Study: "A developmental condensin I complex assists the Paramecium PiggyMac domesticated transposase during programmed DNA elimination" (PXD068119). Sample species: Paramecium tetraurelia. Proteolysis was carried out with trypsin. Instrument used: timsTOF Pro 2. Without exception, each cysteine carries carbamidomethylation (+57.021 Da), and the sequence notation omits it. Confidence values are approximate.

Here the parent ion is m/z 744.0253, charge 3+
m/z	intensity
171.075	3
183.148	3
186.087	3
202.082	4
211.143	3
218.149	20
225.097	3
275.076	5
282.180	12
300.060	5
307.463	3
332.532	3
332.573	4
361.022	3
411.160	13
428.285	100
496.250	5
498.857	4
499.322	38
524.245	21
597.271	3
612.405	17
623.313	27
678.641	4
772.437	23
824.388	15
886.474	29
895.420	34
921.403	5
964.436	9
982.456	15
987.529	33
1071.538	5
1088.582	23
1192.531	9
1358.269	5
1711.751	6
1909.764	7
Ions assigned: 218.15 -> y(2)+; 428.29 -> y(4)+; 499.32 -> y(5)+; 612.41 -> y(6)+; 772.44 -> y(7)+; 886.47 -> y(8)+; 987.53 -> y(9)+; 1088.58 -> y(10)+; 411.16 -> b(4)+; 524.25 -> b(5)+; 623.31 -> b(6)+; 824.39 -> b(8)+; 895.42 -> b(9)+; 982.46 -> b(10)+; 1071.54 -> y(10)-NH3+; 964.44 -> b(10)-H2O+; 496.25 -> a(5)+; 183.15 -> int. PL-CO; 186.09 -> int. NA; 202.08 -> int. SN; 211.14 -> int. PL; 225.10 -> int. SH; 282.18 -> int. LAP
Candidate: ADSHIVSNASCTTNCLAPLAK
Confidence in the match: secure, 99%
Modified residues: only the fixed ones
Chemical formula: C91H152N28O33S2
Precursor mass error: +1.0 ppm
Matched intensity: 87%
Backbone bonds with an ion: 14 of 20
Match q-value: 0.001
Protein: Glyceraldehyde-3-phosphate dehydrogenase (GSPATT00013616001, A0D552)
Organism: Paramecium tetraurelia
Neutral mass: 2229.054 Da
Order not fixed by the main ion series: A1-H4, S7-N8, P18-L19, A20-K21